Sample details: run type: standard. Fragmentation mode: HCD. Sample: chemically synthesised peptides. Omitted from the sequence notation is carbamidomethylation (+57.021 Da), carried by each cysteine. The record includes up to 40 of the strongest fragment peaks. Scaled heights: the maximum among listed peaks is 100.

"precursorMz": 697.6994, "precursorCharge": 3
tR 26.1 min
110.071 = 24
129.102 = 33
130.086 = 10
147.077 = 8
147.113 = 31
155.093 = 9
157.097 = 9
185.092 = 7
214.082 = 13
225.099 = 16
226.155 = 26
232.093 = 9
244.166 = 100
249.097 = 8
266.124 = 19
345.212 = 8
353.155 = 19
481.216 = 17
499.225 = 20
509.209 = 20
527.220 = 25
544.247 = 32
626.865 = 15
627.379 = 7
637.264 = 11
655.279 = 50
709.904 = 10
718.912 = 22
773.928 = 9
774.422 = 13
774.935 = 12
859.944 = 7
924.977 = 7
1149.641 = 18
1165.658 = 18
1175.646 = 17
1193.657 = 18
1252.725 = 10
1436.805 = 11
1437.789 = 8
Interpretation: SSGASHQPSPTELRPTLTPK, 0.90
Mods: none | Chemical formula: C89H147N27O31 | Calculated mass: 2090.0756 Da | Order taken from the database: S1-G3, A4-H6, P8-S9, P10-L17
Peak labels: H immonium = 110.071, y1-H2O+ = 129.102, y1-NH3+ = 130.086, a2+ = 147.077, y1+ = 147.113, int PS-CO = 157.097, int PS = 185.092, b3-H2O+ = 214.082, int SH = 225.099, y2-H2O+ = 226.155, b3+ = 232.093, y2+ = 244.166, int HQ = 266.124, y3+ = 345.212, int SHQ = 353.155, a6+ = 499.225, b6-H2O+ = 509.209, b6+ = 527.220, y11++ = 626.865, b7-H2O+ = 637.264, b7+ = 655.279, y13-H2O++ = 709.904, y13++ = 718.912, y14-H2O++ = 773.928, y14-NH3++ = 774.422, y11+ = 1252.725, y13+ = 1436.805